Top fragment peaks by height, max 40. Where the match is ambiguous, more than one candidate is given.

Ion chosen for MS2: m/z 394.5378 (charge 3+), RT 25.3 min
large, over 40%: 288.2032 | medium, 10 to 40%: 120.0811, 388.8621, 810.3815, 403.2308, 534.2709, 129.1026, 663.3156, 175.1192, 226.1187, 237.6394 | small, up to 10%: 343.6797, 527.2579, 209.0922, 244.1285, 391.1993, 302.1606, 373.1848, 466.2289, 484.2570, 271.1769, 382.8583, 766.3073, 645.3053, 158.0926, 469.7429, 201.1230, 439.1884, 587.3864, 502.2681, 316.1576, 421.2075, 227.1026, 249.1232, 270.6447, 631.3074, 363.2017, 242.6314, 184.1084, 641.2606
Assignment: KDKFEMDLR 99%
Mods: none
Mass error: +0.4 ppm
Cleavages seen: 8 of 8
Protein match: Plasmalemma vesicle-associated protein (PLVAP, Q9BX97)
Taxon: Homo sapiens
Neutral mass: 1180.592 Da
Order not fixed by the main ion series: none
Ion assignments:
y1	175.1192
y2	288.2032
y3	403.2308
y4	534.2709
y5	663.3156
y6	810.3815
y7^2	469.7429
y8^2	527.2579
b2	244.1285
y1-NH3	158.0926
y2-NH3	271.1769
y5-H2O	645.3053
b2-H2O	226.1187
b2-NH3	227.1026
b4-NH3	502.2681
b5-NH3	631.3074
b5-NH3^2	316.1576
b7-NH3^2	439.1884
precursor-NH3^3	388.8621
internal DKF	391.1993
immonium F	120.0811

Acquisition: The origin of the sample is Homo sapiens. Spectra were acquired by HCD fragmentation.